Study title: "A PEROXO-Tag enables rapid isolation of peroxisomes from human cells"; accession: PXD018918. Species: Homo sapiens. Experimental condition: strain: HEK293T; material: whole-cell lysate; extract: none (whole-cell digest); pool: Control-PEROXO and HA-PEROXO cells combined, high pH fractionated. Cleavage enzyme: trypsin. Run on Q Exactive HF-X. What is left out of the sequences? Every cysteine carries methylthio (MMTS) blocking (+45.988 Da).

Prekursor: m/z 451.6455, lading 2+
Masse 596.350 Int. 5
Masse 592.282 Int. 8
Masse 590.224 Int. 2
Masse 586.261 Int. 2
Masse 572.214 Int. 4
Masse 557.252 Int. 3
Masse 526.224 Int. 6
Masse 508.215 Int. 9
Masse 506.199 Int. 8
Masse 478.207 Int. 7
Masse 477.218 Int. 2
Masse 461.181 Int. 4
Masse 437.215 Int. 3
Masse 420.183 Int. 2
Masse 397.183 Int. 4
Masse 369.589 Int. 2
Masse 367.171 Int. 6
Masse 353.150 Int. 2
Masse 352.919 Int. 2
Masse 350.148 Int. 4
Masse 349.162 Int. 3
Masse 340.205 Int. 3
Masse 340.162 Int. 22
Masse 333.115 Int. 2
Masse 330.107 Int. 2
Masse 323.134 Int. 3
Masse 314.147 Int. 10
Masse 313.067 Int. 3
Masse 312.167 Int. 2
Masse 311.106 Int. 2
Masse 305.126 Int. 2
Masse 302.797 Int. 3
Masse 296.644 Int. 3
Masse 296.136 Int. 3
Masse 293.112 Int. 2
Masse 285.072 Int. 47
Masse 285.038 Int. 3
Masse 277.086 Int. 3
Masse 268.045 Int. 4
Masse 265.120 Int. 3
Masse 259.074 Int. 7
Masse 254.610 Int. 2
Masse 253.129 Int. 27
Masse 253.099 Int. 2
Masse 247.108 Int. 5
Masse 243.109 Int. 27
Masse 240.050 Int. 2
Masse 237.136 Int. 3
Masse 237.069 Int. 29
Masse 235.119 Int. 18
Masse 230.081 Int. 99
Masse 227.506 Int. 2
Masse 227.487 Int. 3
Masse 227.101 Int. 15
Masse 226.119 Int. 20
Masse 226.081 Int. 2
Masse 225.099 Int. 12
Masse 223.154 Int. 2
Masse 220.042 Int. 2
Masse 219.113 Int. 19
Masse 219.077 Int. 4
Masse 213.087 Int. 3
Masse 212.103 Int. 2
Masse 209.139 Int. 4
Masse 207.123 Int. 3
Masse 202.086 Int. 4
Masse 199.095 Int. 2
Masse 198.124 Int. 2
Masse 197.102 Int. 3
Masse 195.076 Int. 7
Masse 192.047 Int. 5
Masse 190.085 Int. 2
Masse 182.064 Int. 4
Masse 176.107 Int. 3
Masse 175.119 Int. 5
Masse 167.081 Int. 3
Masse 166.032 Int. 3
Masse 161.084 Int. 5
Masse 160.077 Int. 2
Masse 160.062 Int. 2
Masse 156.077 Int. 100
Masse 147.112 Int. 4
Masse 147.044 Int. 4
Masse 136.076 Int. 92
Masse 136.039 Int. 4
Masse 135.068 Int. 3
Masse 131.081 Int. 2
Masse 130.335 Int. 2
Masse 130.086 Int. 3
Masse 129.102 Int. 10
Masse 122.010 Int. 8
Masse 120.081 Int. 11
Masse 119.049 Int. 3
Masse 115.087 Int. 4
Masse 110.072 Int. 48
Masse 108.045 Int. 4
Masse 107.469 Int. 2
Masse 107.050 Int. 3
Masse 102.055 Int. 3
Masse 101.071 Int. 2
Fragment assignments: {"y1": 156.077, "y2": 243.109, "y3": 314.147, "y4": 461.181, "y5": 590.224, "b2": 313.067, "y2-18": 225.099, "y3-18": 296.136, "y4-64": 397.183, "y5-64": 526.224, "y5-18": 572.214, "a1": 122.010, "a2": 285.072, "int. EM[Oxidation]-18": 259.074, "int. YE-28": 265.120, "int. EM[Oxidation]": 277.086, "int. YE": 293.112, "E immonium": 102.055, "H immonium": 110.072, "Y immonium": 136.076}
Proposed peptide: CYEM[Oxidation]ASH
Probability correct: 0.98
Elemental formula: C35H51N9O13S3 | Calculated monoisotopic mass: 901.2768 Da | Error: -0.4 ppm | Explained intensity: 44% | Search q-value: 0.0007 | Source protein: Profilin-1 (PFN1, P07737) | Neutral mass: 901.276 Da | Specificity: one end was not made by the enzyme | Order taken from the database: C1-Y2